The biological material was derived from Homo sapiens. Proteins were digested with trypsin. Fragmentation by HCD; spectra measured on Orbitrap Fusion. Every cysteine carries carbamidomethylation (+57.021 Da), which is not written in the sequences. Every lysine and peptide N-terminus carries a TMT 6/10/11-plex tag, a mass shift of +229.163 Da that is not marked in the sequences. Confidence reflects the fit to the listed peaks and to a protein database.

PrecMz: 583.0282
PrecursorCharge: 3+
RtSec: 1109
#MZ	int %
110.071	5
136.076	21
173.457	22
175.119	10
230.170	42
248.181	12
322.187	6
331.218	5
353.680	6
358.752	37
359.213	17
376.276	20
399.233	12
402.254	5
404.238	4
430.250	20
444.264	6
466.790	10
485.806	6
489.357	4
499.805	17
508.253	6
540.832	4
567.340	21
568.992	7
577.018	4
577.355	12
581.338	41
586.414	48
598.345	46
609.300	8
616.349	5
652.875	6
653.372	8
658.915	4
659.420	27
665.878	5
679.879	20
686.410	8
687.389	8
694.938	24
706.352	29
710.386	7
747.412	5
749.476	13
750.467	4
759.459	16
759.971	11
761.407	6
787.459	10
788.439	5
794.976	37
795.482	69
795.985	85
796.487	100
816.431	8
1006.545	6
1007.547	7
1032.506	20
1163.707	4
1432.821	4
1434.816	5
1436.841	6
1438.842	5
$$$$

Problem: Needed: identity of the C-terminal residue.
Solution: K, that is, lysine.

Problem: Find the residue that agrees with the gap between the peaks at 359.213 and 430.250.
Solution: With a residue mass of 71.037, alanine (A) matches the gap of 71.037.

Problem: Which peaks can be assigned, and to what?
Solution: 376.276 (y1 +K); 489.357 (y2 +L); 586.414 (y3 +P); 749.476 (y4 +Y); 659.420 (y7++ +PNK); 694.938 (y8++ +A); 359.213 (b1 +E); 430.250 (b2 +A); 499.805 (b5++ +PNK); 581.338 (b6++ +Y); 686.410 (b8++ +PL); 331.218 (a1); 402.254 (a2); 577.355 (precursor-NH3+++); 136.076 (imm(Y)); 230.170 (tag ion)

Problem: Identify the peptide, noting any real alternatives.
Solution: EAPNKYPLK (99%)
Looks chimeric with: VDATAETDLAKR (3+), giving 175.119 (y1); 444.264 (b2); 616.349 (b4); 687.389 (b5); 816.431 (b6); 1032.506 (b8)